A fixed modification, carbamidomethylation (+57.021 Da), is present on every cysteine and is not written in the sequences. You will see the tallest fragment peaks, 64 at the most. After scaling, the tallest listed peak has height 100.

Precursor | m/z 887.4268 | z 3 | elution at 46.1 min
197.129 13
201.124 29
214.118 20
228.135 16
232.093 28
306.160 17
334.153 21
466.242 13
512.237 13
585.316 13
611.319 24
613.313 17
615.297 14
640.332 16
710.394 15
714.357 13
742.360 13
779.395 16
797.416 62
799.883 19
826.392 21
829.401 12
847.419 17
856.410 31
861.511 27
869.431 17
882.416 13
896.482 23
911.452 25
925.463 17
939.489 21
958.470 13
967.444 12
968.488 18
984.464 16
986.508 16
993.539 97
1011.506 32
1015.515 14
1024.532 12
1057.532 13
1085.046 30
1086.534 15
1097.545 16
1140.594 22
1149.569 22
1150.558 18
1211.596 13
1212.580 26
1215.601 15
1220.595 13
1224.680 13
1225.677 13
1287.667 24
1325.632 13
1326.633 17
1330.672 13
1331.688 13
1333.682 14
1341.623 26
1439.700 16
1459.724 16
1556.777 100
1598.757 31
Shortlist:
1. SGSMEFSIAGHPGDFFPVSVTFTSR - 0.90
Mods: none; Chemical formula: C120H174N30O37S; Calculated monoisotopic mass: 2659.2377 Da; Precursor mass error: +7.8 ppm; Precursor neutral mass: 2659.259 Da
Ions assigned:
PV internal 197.129
SI internal 201.124
b3 232.093
y5(2+) 306.160
y5 611.319
y6 710.394
y7-H2O 779.395
y7 797.416
y15(2+) 847.419
y8 896.482
y17(2+) 911.452
y9 993.539
y19(2+) 1011.506
y20(2+) 1085.046
y10 1140.594
y21(2+) 1149.569
y11 1287.667
y13 1459.724
y14 1556.777

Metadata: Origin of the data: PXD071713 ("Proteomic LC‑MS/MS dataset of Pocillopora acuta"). Species sampled: Pocillopora acuta. Sample conditions: material: whole larvae (pool of 10); time: stage 4 settler. Cleaved with trypsin. Acquired on Q Exactive HF with HCD.